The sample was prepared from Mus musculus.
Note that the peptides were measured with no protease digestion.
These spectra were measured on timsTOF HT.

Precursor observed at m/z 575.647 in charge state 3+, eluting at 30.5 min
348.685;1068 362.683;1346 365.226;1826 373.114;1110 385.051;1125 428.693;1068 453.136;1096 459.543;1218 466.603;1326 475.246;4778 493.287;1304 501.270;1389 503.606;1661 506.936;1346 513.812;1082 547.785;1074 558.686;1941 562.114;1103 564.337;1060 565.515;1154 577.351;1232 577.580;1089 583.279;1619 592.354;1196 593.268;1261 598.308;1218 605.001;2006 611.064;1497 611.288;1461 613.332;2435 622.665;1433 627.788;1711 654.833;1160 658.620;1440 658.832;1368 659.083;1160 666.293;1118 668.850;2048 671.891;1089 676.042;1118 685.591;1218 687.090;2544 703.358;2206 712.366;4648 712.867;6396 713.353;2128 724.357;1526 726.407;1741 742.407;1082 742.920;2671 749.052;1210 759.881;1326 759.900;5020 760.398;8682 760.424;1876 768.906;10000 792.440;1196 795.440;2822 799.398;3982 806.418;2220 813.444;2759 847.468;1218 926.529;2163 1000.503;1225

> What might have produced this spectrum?
IEDRVISLSGEHSIIG
Probability: 99%

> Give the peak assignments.
547.79: y11-H2O++, 613.33: b5, 668.85: b12++, 703.36: b13-H2O++, 712.37: y7, 726.41: b6, 759.90: b14-H2O++, 760.40: b14-NH3++, 768.91: b14++, 795.44: b7-H2O, 799.40: y8, 806.42: y15++, 813.44: b7, 926.53: b8

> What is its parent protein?
Superoxide dismutase [Cu-Zn] (Sod1, P08228), residues 100 to 115.

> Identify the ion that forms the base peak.
Identity of m/z 768.906: b14++ - the first 14 residues (IEDRVISLSGEHSI), charge 2+.